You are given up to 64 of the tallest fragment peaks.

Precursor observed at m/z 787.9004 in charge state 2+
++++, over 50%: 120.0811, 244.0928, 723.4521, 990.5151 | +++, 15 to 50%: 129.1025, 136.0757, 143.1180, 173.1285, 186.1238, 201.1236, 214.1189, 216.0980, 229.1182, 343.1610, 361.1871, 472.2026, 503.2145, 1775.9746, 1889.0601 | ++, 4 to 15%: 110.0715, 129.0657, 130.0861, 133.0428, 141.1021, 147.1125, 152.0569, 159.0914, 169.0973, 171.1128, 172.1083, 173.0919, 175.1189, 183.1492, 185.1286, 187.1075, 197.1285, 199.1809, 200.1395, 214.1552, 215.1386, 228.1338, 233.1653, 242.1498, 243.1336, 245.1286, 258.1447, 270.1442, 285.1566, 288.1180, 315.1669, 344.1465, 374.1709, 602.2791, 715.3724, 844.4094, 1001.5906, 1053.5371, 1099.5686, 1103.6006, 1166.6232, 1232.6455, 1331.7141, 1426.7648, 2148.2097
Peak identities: 120.08 F immonium, 129.07 b1, 129.10 y1-H2O, 130.09 y1-NH3, 147.11 y1, 216.10 a2, 244.09 b2, 258.14 y2-H2O, 315.17 a3, 343.16 b3, 344.15 internal-DVE, 374.17 internal-PFE, 472.20 b4, 503.21 internal-PFEE, 602.28 internal-PFEEV, 990.52 y8, 1103.60 y9, 1232.65 y10, 1331.71 y11
ID: (cam)-ADVEIPFEEVLEK
Assignment confidence: 80%
Alternative assignments: AD(cam)VEIPFEEVLEK, probability 5%
Protein match: Wolframin (Wfs1, P56695); Location: 83-95; Taxon: Mus musculus

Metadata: Sample species: Mus musculus. Conditions of this sample: strain: NOD; material: pancreatic islets. Peptides were produced with trypsin as the protease. Note that the instrument was timsTOF. The peak lists were processed by MaxQuant, which moves fragments of known charge to their 1+ m/z.